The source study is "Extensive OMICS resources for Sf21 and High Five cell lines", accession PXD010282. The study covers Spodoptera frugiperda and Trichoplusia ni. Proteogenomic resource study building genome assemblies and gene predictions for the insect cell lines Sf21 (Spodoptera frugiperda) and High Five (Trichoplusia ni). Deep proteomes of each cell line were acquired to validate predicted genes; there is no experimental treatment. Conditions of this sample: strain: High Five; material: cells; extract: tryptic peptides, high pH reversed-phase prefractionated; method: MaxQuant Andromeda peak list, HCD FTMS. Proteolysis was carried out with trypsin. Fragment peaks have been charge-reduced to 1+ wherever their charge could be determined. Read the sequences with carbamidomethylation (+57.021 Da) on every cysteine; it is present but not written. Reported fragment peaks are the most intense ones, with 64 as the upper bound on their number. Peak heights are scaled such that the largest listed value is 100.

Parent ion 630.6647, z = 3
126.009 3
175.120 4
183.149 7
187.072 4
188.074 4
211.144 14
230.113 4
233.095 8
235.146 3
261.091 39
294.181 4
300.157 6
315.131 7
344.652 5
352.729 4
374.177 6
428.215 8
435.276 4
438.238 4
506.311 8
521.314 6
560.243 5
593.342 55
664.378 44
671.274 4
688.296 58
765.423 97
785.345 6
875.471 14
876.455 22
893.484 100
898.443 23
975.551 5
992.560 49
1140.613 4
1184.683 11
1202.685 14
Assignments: y1 +R = 175.120 | y3 +IF = 435.276 | y4 +A = 506.311 | y5 +S = 593.342 | y6 +A = 664.378 | y7 +T = 765.423 | y8 +Q = 893.484 | y9 +V = 992.560 | y11 +PL = 1202.685 | b2 +ME = 261.091 | b3 +L = 374.177 | b5 +GE = 560.243 | b6 +Q = 688.296 | b7 +P = 785.345 | b8 +L = 898.443 | y8-H2O = 875.471 | y8-NH3 = 876.455 | y8-H2O^2 = 438.238 | y11-H2O = 1184.683 | b6-NH3 = 671.274 | a2 = 233.095 | int(PL-CO) = 183.149 | int(GE) = 187.072 | int(PL) = 211.144 | int(QT) = 230.113 | int(ELG) = 300.157 | int(GEQ) = 315.131 | int(LGEQ) = 428.215
Ranked matches:
1) MELGEQPLVQTASAIFR: 99%
Elemental formula: C83H136N22O26S
Calculated monoisotopic mass: 1888.9717 Da
Precursor mass error: +0.3 ppm
Share of listed intensity explained: 94%
Bonds covered: 13 of 16
Protein: proteasome endopeptidase complex (LOC113492907, A0A7E5VDS5)
Residues: 93-109
Taxon: Trichoplusia ni
Neutral mass: 1888.972 Da
Residues the ladder does not order: M1-E2, G4-E5, I15-F16